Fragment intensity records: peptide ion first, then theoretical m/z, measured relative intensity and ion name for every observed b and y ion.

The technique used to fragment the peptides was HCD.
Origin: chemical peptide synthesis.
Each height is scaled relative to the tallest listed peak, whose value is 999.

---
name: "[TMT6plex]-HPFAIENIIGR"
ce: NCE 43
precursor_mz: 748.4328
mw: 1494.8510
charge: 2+
mz: [175.119, 232.140, 345.224, 367.229, 398.239, 458.309, 462.761, 464.282, 519.782, 572.352, 611.350, 682.387, 701.394, 795.471, 814.478, 885.515, 924.514, 1032.584, 1038.557, 1129.636]
h: [410, 160, 150, 999, 60, 110, 70, 20, 20, 320, 90, 160, 80, 40, 60, 110, 50, 70, 70, 450]
ann: ["y1", "y2", "y3", "b1", "b5 2+", "y4", "b6 2+", "b2", "b7 2+", "y5", "b3", "b4", "y6", "b5", "y7", "y8", "b6", "y9", "b7", "y10"]

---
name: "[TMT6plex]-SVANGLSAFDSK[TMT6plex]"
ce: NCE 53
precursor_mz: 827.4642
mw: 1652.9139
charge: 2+
mz: [317.202, 376.276, 416.271, 463.308, 487.308, 578.335, 601.351, 658.372, 771.456]
h: [999, 70, 360, 150, 190, 20, 140, 110, 20]
ann: ["b1", "y1", "b2", "y2", "b3", "y3", "b4", "b5", "b6"]

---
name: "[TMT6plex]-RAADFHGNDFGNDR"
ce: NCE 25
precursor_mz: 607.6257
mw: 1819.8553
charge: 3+
mz: [175.119, 322.190, 395.724, 461.210, 464.254, 492.764, 516.218, 549.786, 589.752, 607.299, 643.372, 680.833, 723.306, 766.366, 790.441, 823.879, 837.349, 894.370, 1178.497]
h: [100, 270, 20, 10, 130, 40, 40, 30, 200, 999, 170, 20, 20, 10, 20, 170, 30, 120, 90]
ann: ["y1", "b4 2+", "b5 2+", "y4", "b6 2+", "b7 2+", "y9 2+", "b8 2+", "y10 2+", "b9 2+", "b4", "b10 2+", "y6", "b12 2+", "b5", "b13 2+", "y7", "y8", "y10"]

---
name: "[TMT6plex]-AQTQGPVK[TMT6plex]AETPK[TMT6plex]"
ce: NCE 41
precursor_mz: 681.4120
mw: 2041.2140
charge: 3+
mz: [301.207, 376.276, 429.266, 473.328, 530.314, 566.361, 574.376, 634.890, 658.372, 664.421, 670.409, 692.932, 703.419, 715.394, 734.930, 774.456, 785.454, 807.485, 812.446, 911.515]
h: [420, 320, 470, 999, 230, 70, 270, 200, 320, 100, 60, 170, 140, 290, 240, 310, 80, 60, 80, 130]
ann: ["b1", "y1", "b2", "y2", "b3", "y6 2+", "y3", "b8 2+", "b4", "y8 2+", "b9 2+", "y9 2+", "y4", "b5", "b10 2+", "y5", "b11 2+", "y11 2+", "b6", "b7"]

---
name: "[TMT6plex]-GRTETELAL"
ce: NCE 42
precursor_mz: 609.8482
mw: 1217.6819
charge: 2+
mz: [132.102, 203.139, 287.192, 337.195, 387.719, 443.293, 445.266, 452.240, 508.782, 544.301, 673.383, 774.431, 903.473, 1016.557]
h: [330, 240, 20, 160, 100, 20, 10, 999, 300, 110, 30, 40, 170, 40]
ann: ["y1", "y2", "b1", "b4 2+", "b5 2+", "b2", "y4", "b6 2+", "b7 2+", "b8 2+", "b4", "b5", "b6", "b7"]

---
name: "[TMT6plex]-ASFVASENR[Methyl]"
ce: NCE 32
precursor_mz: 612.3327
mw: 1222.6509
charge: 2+
mz: [189.135, 301.207, 303.178, 388.239, 519.252, 535.308, 590.289, 634.376, 689.358, 705.413, 792.445, 836.426, 921.488, 923.458, 1035.531]
h: [999, 729, 929, 350, 200, 599, 360, 809, 420, 709, 380, 270, 879, 799, 539]
ann: ["y1", "b1", "y2", "b2", "y4", "b3", "y5", "b4", "y6", "b5", "b6", "y7", "b7", "y8", "b8"]

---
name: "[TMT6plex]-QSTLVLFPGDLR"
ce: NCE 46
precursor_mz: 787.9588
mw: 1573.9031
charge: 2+
mz: [175.119, 288.203, 358.229, 403.230, 445.261, 546.308, 557.304, 659.393, 704.373, 758.461, 817.457, 871.545, 916.525, 1029.609, 1130.657, 1217.689]
h: [470, 999, 230, 10, 130, 350, 70, 440, 30, 270, 30, 70, 20, 10, 10, 10]
ann: ["y1", "y2", "b1", "y3", "b2", "b3", "y5", "b4", "y6", "b5", "y7", "b6", "y8", "y9", "y10", "y11"]

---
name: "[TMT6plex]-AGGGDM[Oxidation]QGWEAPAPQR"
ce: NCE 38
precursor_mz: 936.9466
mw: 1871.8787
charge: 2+
mz: [175.119, 301.207, 303.178, 358.229, 400.230, 415.250, 471.267, 472.272, 568.320, 587.299, 639.357, 734.334, 768.400, 919.414, 954.479, 1011.501, 1105.493, 1139.559, 1234.536, 1286.595, 1305.573]
h: [340, 460, 30, 170, 340, 140, 70, 110, 500, 999, 889, 30, 130, 60, 60, 160, 20, 100, 50, 20, 20]
ann: ["y1", "b1", "y2", "b2", "y3", "b3", "y4", "b4", "y5", "b5", "y6", "b6", "y7", "b8", "y8", "y9", "b9", "y10", "b10", "y11", "b11"]

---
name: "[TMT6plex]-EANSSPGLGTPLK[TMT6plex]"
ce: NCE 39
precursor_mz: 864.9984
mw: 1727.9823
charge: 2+
mz: [359.213, 376.276, 429.287, 430.250, 489.360, 544.293, 586.413, 631.325, 687.460, 718.357, 744.482, 872.431, 914.587, 985.515, 1011.640, 1042.537, 1143.584]
h: [390, 999, 70, 210, 190, 270, 959, 350, 120, 450, 290, 190, 80, 120, 340, 170, 100]
ann: ["b1", "y1", "y6 2+", "b2", "y2", "b3", "y3", "b4", "y4", "b5", "y5", "b7", "y7", "b8", "y8", "b9", "b10"]